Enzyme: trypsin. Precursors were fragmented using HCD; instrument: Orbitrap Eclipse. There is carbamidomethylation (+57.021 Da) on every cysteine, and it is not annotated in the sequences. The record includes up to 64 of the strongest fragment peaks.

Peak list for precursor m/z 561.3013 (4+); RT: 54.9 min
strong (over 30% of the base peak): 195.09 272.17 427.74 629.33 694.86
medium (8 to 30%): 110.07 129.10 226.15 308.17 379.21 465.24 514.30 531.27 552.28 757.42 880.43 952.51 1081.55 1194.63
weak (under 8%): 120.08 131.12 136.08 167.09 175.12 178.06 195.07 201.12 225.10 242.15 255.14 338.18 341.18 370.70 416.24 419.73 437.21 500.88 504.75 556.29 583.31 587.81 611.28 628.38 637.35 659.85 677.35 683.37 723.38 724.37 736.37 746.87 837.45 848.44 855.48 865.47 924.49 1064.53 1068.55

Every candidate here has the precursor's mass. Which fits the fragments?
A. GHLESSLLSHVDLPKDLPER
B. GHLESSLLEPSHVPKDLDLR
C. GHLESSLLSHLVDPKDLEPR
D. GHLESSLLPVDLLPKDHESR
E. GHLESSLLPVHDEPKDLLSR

Choice C (GHLESSLLSHLVDPKDLEPR).

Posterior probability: 99%
Fragment ions: y1 = 175.12, y2 = 272.17, y4 = 514.30, y5 = 629.33, y6 = 757.42, y6++ = 379.21, y7++ = 427.74, y9 = 1068.55, y11++ = 659.85, y18+++ = 683.37, b2 = 195.09, b3 = 308.17, b4 = 437.21, b6 = 611.28, b7 = 724.37, b8 = 837.45, b10++ = 531.27, b11++ = 587.81, b12++ = 637.35, b13++ = 694.86, y2-NH3 = 255.14, y6-NH3++ = 370.70, a2 = 167.09, int. SL = 201.12, int. SH = 225.10, int. PK = 226.15, int. LSH = 338.18, int. DPK = 341.18, int. HLVD = 465.24, int. PKDLE = 583.31, Imm-H = 110.07